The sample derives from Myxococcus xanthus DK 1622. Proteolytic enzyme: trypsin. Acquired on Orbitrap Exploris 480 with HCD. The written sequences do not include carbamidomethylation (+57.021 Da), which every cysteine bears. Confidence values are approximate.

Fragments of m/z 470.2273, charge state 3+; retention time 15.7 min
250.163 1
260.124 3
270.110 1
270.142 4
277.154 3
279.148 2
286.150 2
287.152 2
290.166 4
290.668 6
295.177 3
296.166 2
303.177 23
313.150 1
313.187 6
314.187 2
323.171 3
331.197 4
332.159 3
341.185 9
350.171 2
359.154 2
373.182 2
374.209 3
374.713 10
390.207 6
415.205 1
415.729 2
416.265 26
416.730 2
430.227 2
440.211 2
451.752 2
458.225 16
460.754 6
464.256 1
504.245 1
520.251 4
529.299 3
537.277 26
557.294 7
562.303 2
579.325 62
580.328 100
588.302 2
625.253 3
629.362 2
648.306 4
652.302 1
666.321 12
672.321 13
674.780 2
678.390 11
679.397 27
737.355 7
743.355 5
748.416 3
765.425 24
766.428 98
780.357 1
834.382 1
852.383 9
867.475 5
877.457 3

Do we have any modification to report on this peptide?
No, none to report.

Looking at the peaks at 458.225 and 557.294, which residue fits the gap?
Spacing 99.069 -> valine (V), residue mass 99.068.

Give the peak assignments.
ion	m/z
y3+	390.207
y4+	537.277
y5+	666.321
y6+	737.355
y7+	852.383
b3+	359.154
b4+	458.225
b5+	557.294
b5++	279.148
b6+	672.321
b7+	743.355
y3-NH3+	373.182
y4-NH3+	520.251
y5-H2O+	648.306
y7-H2O+	834.382
b4-H2O+	440.211
b5-H2O++	270.142
a4+	430.227
a5+	529.299

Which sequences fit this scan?
  KDDVVDAEFRQS, probability 99%

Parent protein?
Chaperone protein DnaK (dnaK, A0AAE6KSK2), residues 625 to 636.

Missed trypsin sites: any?
2 (after K1 and R10).